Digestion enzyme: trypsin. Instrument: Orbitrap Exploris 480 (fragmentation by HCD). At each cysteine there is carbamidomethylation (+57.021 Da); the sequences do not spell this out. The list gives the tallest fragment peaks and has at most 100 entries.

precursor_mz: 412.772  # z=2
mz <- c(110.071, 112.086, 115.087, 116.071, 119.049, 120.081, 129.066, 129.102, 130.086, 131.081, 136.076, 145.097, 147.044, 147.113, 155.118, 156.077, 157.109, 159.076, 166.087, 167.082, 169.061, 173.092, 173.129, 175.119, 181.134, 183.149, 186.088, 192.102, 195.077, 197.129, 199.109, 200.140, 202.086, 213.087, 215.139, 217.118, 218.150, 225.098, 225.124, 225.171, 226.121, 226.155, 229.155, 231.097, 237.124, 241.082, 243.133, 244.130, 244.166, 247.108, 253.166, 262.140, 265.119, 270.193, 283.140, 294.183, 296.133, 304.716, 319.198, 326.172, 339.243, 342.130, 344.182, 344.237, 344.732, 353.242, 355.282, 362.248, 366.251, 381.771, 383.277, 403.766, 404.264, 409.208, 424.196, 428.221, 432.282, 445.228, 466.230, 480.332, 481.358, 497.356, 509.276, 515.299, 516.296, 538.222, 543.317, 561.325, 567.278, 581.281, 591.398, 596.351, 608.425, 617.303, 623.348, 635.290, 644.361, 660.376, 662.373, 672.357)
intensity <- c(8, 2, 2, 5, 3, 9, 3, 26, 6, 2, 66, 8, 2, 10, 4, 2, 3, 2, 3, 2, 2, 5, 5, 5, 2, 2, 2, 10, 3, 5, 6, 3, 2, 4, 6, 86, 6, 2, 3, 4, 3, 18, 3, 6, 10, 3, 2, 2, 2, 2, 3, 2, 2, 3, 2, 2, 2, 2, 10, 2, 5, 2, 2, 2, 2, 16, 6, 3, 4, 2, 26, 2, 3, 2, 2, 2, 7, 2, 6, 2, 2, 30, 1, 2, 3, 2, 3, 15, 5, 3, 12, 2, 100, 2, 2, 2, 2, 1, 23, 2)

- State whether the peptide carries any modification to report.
  No.

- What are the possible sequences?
  RILPKPT, 0.90

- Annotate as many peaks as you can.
  217.12 [y2], 270.19 [b2], 383.28 [b3], 480.33 [b4], 608.43 [b5], 304.72 [b5^2], 353.24 [b6^2], 199.11 [y2-H2O], 253.17 [b2-NH3], 366.25 [b3-NH3], 591.40 [b5-NH3], 344.24 [b6-H2O^2], 344.73 [b6-NH3^2], 355.28 [a3], 403.77 [p-H2O^2], 339.24 [internal LPK], 112.09 [imm(R-NH3)]

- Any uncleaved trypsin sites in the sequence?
  1 skipped, after R1.

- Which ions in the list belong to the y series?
  y2.

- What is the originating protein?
  Small ribosomal subunit protein eS7 (rps7, P62084), residues 99 to 105.

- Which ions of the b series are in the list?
  b2, b3, b4, b5 and b6.